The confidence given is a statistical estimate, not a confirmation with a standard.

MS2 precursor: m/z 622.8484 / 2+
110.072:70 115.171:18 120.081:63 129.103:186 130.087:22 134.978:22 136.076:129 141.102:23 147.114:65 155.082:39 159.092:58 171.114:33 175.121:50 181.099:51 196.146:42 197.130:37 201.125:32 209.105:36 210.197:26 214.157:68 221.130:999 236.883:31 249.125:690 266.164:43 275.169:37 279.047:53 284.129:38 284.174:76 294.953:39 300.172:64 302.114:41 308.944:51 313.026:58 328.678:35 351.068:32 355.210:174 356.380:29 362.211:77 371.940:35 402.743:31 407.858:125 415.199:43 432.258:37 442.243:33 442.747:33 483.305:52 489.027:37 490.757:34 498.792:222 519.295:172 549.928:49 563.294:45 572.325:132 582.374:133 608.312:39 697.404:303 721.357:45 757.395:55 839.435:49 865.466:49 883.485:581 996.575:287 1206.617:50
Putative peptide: TFIWDVKAHK
Posterior probability: 99%
Theoretical neutral mass: 1243.6713 Da | Error: +8.8 ppm | Bonds covered: 9 of 9 | Protein match: CUB domain-containing protein 1 (CDCP1, Q9H5V8) | Protein positions: 124-133 | Protein's organism: Homo sapiens | Neutral mass: 1243.682 Da
Interpreted peaks:
110.072,immonium H
120.081,immonium F
129.103,y1-H2O+
130.087,y1-NH3+
147.114,y1+
159.092,immonium W
209.105,AH internal
221.130,a2+
249.125,b2+
266.164,y2-H2O+
284.174,y2+
300.172,IW internal
302.114,WD internal
355.210,y3+
362.211,b3+
415.199,IWD internal
442.243,y7++
442.747,y7++ M+1
483.305,y4+
498.792,y8++
572.325,y9++
582.374,y5+
697.404,y6+
865.466,y7-H2O+
883.485,y7+
996.575,y8+

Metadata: Species of origin: Homo sapiens. Enzymatic digestion was performed using trypsin. Peptides were fragmented with HCD.